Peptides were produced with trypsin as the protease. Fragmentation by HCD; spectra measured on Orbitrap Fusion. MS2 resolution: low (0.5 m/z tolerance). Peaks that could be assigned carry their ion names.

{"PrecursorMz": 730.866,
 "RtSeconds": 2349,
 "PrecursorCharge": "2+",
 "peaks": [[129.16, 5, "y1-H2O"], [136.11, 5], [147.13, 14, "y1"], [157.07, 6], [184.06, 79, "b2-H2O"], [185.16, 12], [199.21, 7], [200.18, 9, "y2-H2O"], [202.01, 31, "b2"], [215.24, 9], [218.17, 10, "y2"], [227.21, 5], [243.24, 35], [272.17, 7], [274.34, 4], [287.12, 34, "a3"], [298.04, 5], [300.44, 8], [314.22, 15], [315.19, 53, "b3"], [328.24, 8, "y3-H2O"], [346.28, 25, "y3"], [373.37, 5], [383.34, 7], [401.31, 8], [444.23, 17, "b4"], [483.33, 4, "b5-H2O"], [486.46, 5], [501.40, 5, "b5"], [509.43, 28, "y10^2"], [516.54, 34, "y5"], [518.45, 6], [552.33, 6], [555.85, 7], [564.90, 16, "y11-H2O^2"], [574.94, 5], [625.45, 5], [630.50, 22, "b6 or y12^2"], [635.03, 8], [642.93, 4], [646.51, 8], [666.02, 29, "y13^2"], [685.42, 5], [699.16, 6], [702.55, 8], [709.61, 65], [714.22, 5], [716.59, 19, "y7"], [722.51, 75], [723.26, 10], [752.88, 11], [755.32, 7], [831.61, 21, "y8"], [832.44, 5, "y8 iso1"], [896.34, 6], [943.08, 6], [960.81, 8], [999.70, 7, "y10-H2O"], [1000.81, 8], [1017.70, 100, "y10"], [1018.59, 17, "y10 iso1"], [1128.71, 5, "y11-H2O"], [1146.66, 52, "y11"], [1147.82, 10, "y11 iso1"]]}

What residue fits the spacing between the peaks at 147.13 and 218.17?
They sit 71.04 apart, and that matches alanine (A) (residue mass 71.04).

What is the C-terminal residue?
K = lysine.

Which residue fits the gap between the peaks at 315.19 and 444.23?
Observed difference: 129.04. Matching residue: glutamate (E). Residue mass: 129.04.

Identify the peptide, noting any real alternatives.
(carb)-SALEGEDAEGIKAK
P(correct): 0.90

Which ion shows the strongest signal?
The peak at m/z 1017.70 is y10: the last 10 residues (GEDAEGIKAK), charge 1+.

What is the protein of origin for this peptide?
Chaperone protein DnaK (dnaK, A9W6R7), residues 569 to 582.